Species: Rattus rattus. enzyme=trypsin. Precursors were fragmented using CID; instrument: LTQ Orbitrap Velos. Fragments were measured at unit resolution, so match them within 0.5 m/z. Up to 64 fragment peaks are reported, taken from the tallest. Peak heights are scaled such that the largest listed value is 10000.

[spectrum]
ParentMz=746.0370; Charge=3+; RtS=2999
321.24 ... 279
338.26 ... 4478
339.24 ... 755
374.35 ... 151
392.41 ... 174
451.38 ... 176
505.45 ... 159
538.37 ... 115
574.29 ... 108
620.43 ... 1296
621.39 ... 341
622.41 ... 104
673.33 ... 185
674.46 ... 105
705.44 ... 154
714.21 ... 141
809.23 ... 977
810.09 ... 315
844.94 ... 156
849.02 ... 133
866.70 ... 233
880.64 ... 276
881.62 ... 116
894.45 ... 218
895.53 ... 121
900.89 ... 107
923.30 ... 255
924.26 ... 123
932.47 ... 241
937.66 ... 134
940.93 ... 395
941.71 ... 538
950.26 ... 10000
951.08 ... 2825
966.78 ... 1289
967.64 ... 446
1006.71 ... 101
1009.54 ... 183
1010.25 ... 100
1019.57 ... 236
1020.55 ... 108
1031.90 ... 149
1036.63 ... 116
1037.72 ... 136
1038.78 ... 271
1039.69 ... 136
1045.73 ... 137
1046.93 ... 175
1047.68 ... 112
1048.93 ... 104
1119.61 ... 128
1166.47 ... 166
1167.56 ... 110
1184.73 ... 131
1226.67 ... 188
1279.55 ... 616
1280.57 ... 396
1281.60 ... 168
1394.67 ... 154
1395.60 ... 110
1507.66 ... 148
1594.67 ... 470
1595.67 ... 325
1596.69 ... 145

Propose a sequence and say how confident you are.
[iTRAQ8plex]-SLDLFGC[Carbamidomethyl]EVTNRSDYR
How sure: 0.99
Close rivals: none found

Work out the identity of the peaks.
* 321.24 = y2-17
* 338.26 = y2
* 620.43 = b3
* 621.39 = b3+i
* 809.23 = y13^2
* 866.70 = y14^2
* 880.64 = b5
* 881.62 = b5+i
* 894.45 = y7-17
* 895.53 = y7-17+i
* 923.30 = y15^2
* 940.93 = b14-18^2
* 950.26 = b14^2
* 1226.67 = b8

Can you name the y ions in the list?
y2, y13, y14 and y15.